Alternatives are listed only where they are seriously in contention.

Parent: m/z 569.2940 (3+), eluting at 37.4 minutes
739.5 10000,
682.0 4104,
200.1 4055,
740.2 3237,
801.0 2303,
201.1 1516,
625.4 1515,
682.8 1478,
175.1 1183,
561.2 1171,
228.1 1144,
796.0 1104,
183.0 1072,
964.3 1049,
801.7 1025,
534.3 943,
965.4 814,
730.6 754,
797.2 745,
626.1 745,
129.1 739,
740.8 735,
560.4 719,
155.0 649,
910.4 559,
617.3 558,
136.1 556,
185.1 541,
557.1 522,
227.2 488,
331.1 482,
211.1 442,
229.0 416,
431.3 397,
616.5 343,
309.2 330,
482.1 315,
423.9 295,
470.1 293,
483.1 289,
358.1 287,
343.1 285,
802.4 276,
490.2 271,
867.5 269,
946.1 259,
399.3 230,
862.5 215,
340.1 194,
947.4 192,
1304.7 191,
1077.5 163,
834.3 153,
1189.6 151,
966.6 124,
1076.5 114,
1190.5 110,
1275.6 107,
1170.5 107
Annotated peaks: 739.5: y12(2+); 682.0: y11(2+); 200.1: a2; 625.4: y10(2+); 175.1: y1; 561.2: y9(2+); 228.1: b2; 796.0: y13(2+); 964.3: y8; 965.4: y8 isotope; 617.3: y5; 136.1: imm(Y); 211.1: b2-17; 616.5: y10-18(2+); 309.2: y5(2+); 343.1: b3; 867.5: y7; 1189.6: b10; 1190.5: b10 isotope
Assignment: NLDIERPSYTNLNR picked at isotope +1
Est. probability: 90%
Other candidates: none close
Modifications: none; Explained intensity: 55%; Bond coverage: 10 of 13; Measured neutral mass: 1704.860 Da (M+1 peak); Residues whose order the peaks leave open: S8-Y9, N11-N13

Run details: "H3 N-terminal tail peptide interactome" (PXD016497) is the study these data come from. Organism: Xenopus laevis. Experimental condition: material: egg extract; extract: biotinylated H3.3 N-terminal tail peptide pull-down, streptavidin beads. enzyme=trypsin. Fragment spectra were generated by HCD and measured on Orbitrap Fusion. Low-resolution MS/MS; allow 0.5 m/z on fragment masses.